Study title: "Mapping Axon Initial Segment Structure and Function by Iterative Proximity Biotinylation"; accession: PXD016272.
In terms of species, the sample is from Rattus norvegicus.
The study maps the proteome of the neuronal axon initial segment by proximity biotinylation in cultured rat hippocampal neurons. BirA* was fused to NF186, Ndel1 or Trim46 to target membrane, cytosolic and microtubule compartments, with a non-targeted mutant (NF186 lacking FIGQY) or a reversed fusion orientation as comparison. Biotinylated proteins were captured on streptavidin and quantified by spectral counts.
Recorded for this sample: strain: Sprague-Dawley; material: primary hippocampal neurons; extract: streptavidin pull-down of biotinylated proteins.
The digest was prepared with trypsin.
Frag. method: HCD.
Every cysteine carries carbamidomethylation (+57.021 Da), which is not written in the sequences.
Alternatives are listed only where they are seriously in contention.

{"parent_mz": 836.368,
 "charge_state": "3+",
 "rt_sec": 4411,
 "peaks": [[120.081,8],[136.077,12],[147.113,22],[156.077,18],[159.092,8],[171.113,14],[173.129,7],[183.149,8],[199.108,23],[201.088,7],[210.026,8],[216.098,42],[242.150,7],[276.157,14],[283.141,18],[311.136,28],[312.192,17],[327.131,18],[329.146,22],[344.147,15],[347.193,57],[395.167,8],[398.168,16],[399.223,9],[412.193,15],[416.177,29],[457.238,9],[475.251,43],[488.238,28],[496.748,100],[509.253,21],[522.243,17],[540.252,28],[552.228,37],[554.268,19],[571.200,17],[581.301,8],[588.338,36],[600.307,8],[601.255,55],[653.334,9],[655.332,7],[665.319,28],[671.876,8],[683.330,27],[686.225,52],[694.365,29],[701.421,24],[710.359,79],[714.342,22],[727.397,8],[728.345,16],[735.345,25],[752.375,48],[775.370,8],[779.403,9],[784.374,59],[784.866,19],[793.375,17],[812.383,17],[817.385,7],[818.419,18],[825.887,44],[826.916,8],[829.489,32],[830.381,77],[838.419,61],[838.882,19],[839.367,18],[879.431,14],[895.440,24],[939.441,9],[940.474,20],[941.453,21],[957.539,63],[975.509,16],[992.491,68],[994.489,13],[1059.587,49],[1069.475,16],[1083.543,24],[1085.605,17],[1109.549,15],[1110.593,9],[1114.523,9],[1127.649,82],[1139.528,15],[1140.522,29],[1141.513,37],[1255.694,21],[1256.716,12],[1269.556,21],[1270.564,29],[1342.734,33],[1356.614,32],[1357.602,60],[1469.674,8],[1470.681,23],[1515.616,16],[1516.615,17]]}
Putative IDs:
  EPLDDLFPNDEDDPGQGIQQQH | 0.99
Modifications: none
Chemical formula: C106H155N29O42
Bonds covered: 11 of 21
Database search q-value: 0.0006
Peptide ends: one end was not made by the enzyme
Assigned peaks:
mz,ion
156.077,y1
412.193,y3
540.252,y4
653.334,y5
710.359,y6
838.419,y7
895.440,y8
992.491,y9
496.748,y9²⁺
554.268,y10²⁺
839.367,y15²⁺
683.330,b6
1515.616,b13
395.167,y3-NH3
522.243,y4-H2O
488.238,y9-NH3²⁺
552.228,b5-H2O
665.319,b6-H2O
812.383,b7-H2O
199.108,a2
312.192,a3
655.332,a6
283.141,int PGQ
327.131,int PND
344.147,int LDD
398.168,int DPGQ
571.200,int PNDED
581.301,int PGQGIQ
686.225,int PNDEDD
120.081,imm(F)
1516.615,b13 isotope